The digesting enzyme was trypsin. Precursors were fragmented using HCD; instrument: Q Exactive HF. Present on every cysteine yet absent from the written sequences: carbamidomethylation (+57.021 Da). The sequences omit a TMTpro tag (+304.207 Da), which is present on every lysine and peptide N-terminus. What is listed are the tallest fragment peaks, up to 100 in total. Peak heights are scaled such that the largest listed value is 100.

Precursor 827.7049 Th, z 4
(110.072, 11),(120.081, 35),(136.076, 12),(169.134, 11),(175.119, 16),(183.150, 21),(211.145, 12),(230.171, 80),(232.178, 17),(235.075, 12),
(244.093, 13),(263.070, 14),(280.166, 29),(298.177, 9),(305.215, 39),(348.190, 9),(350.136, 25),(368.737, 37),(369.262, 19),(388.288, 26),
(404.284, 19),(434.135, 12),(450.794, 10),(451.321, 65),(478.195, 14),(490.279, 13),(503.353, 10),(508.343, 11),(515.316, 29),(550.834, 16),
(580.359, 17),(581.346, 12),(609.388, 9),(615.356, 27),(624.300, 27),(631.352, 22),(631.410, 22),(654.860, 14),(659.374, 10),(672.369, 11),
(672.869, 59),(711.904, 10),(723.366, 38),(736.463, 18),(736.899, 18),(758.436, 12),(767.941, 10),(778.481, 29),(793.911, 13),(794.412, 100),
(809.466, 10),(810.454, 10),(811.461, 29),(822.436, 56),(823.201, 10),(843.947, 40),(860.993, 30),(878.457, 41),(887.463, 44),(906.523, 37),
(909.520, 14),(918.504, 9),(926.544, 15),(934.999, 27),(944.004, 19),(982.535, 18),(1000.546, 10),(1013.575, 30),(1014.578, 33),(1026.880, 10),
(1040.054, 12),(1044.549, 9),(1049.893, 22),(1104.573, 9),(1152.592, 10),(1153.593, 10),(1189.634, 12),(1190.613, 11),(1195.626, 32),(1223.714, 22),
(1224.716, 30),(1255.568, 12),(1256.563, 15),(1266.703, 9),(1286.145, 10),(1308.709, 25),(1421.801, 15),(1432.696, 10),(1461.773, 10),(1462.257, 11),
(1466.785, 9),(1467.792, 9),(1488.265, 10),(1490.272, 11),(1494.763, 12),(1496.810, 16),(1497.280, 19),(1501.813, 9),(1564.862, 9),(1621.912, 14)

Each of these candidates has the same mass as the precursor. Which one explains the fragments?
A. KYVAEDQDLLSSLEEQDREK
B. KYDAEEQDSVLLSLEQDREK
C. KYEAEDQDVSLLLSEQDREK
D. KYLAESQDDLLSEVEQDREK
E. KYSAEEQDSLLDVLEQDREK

Answer: C
Matching the b and y ions to the spectrum gives 8 for A, 21 for B, 30 for C, 8 for D and 8 for E.

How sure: almost certain, 99%
Annotated peaks: Imm-Y 136.076 | DQ internal 244.093 | intact tag 305.215 | y3^2 368.737 | b1^2 369.262 | b2^2 450.794 | y1 451.321 | y5^2 490.279 | b3^2 515.316 | b4^2 550.834 | y2 580.359 | b5^2 615.356 | y8^2 654.860 | b6^2 672.869 | y3 736.463 | b7^2 736.899 | y10^2 767.941 | b8^2 794.412 | y11^2 811.461 | parent-H2O^4 823.201 | b9^2 843.947 | y12^2 860.993 | b10-H2O^2 878.457 | b10^2 887.463 | y13^2 918.504 | b11-H2O^2 934.999 | b11^2 944.004 | y14^2 982.535 | b12^2 1000.546 | y15^2 1040.054 | y16^2 1104.573 | y7 1195.626 | y19^2 1286.145 | y8 1308.709 | y9 1421.801 | y11 1621.912